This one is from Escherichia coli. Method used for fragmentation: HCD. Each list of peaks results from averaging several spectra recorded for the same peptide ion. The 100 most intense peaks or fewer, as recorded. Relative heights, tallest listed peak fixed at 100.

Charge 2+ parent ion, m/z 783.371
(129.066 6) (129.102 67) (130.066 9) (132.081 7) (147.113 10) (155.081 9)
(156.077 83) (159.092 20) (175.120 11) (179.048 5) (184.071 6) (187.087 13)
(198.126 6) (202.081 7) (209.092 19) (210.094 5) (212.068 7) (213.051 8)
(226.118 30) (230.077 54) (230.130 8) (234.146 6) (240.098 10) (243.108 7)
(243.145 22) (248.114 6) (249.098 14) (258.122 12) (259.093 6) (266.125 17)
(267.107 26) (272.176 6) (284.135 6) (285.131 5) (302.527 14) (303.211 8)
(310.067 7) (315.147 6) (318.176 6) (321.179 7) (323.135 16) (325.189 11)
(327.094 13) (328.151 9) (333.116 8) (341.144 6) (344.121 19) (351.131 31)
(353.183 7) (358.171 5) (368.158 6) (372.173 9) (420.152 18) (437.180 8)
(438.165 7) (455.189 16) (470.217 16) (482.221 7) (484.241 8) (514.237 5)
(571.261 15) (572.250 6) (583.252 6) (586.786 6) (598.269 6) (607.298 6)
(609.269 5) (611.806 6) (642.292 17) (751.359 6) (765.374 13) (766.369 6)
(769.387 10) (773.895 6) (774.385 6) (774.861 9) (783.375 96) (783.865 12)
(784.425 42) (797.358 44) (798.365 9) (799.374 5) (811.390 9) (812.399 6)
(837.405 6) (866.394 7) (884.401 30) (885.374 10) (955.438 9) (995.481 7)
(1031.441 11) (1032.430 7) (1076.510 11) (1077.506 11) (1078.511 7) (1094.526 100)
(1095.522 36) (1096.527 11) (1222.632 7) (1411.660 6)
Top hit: NDNKPLSPETWQH (99%)
Modified residues: none | Share of listed intensity explained: 55% | Backbone bonds with an ion: 9 of 12 | Protein's organism: Escherichia coli | Order taken from the database: N1-D2, P5-L6, P8-E9
Fragment annotation:
* 1094.526 = y9
* 783.375 = precursor++
* 156.077 = y1
* 230.077 = b2
* 797.358 = y6
* 1095.522 = y9 iso1
* 884.401 = y7
* 267.107 = y2-NH3
* 243.145 = NK internal
* 159.092 = W immonium
* 344.121 = b3
* 266.125 = y2-H2O
* 642.292 = PETWQ internal
* 455.189 = b4-NH3
* 470.217 = y3
* 571.261 = y4
* 327.094 = b3-NH3
* 783.865 = precursor++ iso1
* 1077.506 = y9-NH3
* 1076.510 = y9-H2O
* 1096.527 = y9 iso2
* 769.387 = b7
* 798.365 = y6 iso1
* 774.861 = precursor-NH3++
* 328.151 = PET internal
* 213.051 = b2-NH3
* 202.081 = a2
* 1222.632 = y10
* 212.068 = b2-H2O
* 866.394 = y7-H2O
* 1078.511 = y9-NH3 iso1
* 995.481 = b9
* 284.135 = y2
* 315.147 = WQ internal
* 611.806 = y10++
* 799.374 = y6 iso2
* 514.237 = PETW internal
* 358.171 = DNK internal